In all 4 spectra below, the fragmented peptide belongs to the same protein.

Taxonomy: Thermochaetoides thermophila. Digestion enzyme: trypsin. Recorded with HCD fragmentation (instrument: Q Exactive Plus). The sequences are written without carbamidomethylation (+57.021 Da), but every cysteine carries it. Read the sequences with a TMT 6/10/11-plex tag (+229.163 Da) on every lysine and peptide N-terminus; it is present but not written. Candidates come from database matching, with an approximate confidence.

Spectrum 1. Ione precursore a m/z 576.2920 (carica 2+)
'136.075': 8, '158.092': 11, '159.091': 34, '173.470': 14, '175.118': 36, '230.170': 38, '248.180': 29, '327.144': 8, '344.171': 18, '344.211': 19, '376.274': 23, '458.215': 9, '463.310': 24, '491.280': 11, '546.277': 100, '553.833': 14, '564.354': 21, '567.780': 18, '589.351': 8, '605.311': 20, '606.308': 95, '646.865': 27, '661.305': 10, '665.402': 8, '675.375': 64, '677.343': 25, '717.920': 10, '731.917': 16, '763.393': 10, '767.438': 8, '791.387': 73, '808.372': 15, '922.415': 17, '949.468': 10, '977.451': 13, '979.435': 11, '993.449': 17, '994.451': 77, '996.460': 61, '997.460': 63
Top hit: NFDANWR, probability 0.99
Fragment assignments: [(158.09, "y1-17"), (159.09, "immonium W"), (175.12, "y1"), (230.17, "cleaved tag"), (344.17, "y2-17"), (344.21, "b1"), (458.22, "y3-17"), (491.28, "b2"), (546.28, "y4"), (567.78, "precursor-17^2"), (606.31, "b3"), (661.31, "y5"), (677.34, "b4"), (763.39, "a5"), (791.39, "b5"), (808.37, "y6")]

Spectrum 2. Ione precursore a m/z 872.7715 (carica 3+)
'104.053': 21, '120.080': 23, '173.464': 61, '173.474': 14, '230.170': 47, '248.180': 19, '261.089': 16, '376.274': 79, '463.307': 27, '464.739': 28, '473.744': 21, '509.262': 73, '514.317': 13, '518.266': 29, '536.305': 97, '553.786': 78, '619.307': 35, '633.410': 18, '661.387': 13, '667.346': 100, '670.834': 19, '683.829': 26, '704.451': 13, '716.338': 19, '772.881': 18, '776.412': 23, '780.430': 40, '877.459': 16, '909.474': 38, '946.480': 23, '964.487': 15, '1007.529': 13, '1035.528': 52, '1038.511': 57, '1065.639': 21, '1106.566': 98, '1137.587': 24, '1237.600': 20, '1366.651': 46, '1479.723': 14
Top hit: GNLFDTSAAMELVEELMCK, probability 0.99
Fragment assignments: [(104.05, "immonium M"), (120.08, "immonium F"), (230.17, "cleaved tag"), (261.09, "internal ME"), (376.27, "y1"), (514.32, "b3"), (536.31, "y2"), (661.39, "b4"), (667.35, "y3"), (776.41, "b5"), (780.43, "y4"), (877.46, "b6"), (909.47, "y5"), (946.48, "b7-18"), (964.49, "b7"), (1007.53, "a8"), (1035.53, "b8"), (1038.51, "y6"), (1106.57, "b9"), (1137.59, "y7"), (1237.60, "b10"), (1366.65, "b11"), (1479.72, "b12")]

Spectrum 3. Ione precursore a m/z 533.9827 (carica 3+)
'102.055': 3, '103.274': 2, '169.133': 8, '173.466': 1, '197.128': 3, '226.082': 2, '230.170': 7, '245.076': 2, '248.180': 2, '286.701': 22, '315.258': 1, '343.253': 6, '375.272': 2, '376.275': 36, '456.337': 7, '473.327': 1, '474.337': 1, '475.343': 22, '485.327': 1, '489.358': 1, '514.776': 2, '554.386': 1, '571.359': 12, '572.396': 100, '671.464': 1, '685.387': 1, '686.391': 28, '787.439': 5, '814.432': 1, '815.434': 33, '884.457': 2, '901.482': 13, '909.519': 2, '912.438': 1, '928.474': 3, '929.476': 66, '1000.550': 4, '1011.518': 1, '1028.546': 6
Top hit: LLDDENVPVK, probability 0.99
Fragment assignments: [(102.06, "immonium E"), (169.13, "internal VP-28"), (197.13, "internal VP"), (230.17, "cleaved tag"), (245.08, "internal DE"), (286.70, "y3^2"), (315.26, "a1"), (343.25, "b1"), (376.28, "y1"), (456.34, "b2"), (475.34, "y2"), (554.39, "y3-18"), (571.36, "b3"), (572.40, "y3"), (671.46, "y4"), (686.39, "b4"), (787.44, "a5"), (815.43, "b5"), (901.48, "a6"), (929.48, "b6"), (1000.55, "a7"), (1011.52, "b7-17"), (1028.55, "b7")]

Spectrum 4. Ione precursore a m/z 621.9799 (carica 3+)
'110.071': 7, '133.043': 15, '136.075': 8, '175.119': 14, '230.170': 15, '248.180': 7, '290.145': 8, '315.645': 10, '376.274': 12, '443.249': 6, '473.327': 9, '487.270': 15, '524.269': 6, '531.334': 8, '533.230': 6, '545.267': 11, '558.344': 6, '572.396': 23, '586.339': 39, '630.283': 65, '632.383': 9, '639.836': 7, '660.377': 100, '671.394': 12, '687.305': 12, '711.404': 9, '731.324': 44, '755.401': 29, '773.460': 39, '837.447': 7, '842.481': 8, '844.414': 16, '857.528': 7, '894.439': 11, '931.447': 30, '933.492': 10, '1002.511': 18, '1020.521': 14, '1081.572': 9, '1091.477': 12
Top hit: LSTEICSITPNEDR, probability 0.99
Fragment assignments: [(133.04, "immonium C(cam)"), (175.12, "y1"), (230.17, "cleaved tag"), (290.15, "y2"), (315.65, "y5^2"), (531.33, "b3"), (533.23, "y4"), (630.28, "y5"), (632.38, "a4"), (660.38, "b4"), (731.32, "y6"), (773.46, "b5"), (844.41, "y7"), (931.45, "y8"), (933.49, "b6"), (1002.51, "b7-18"), (1020.52, "b7"), (1091.48, "y9")]
Probable second peptide in the scan: ADAVPPSLEPLPDSAR (3+, m/z 622.00): b3 487.27, y5 545.27, b4 586.34, y7 755.40

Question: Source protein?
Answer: RNB domain-containing protein (CTHT_0027950, G0S7F4, Chaetomium thermophilum).

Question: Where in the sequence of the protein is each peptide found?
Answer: NFDANWR (286-292), LSTEICSITPNEDR (806-819), LLDDENVPVK (908-917), GNLFDTSAAMELVEELMCK (918-936).

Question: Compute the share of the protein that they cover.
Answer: Of the 1348 residues in the protein, the peptides cover 50, or 4%.